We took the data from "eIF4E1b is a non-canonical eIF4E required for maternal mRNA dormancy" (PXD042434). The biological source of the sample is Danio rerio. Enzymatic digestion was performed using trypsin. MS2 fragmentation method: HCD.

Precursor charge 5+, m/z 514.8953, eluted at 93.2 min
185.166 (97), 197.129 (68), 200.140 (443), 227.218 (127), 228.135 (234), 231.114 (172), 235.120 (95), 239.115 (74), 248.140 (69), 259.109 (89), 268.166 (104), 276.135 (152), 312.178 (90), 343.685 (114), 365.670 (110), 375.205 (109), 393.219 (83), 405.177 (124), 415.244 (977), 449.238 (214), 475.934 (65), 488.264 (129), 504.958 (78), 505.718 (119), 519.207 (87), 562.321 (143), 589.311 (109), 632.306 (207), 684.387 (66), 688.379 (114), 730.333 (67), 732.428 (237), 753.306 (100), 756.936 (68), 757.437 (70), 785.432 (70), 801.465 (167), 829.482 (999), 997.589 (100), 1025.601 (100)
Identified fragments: y2 = 312.178, y3 = 449.238, y4 = 562.321, y6 = 732.428, y7 = 829.482, y7++ = 415.244, y9 = 1025.601, y14++ = 756.936, y14+++ = 504.958, b2 = 228.135, b3 = 375.205, b5 = 632.306, a2 = 200.140, int PV = 197.129, int PH = 235.120, int FQ-CO = 248.140, int PGL = 268.166, int FQ = 276.135, int FQE = 405.177, int PHGPV = 488.264, y14++ isotope = 757.437
Best hit: NIFQELLVTPHGPVPVPGLIHHR (prob. 0.90)
Modified residues: none; Calculated monoisotopic mass: 2569.4281 Da; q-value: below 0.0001; From protein: Eukaryotic translation initiation factor 4E transporter isoform X1 (eif4enif1, A0AC58JRD3); Order not fixed by the main ion series: N1-I2, Q4-E5, L6-T9, P10-V14, P15-V16, G18-L19, H22-R23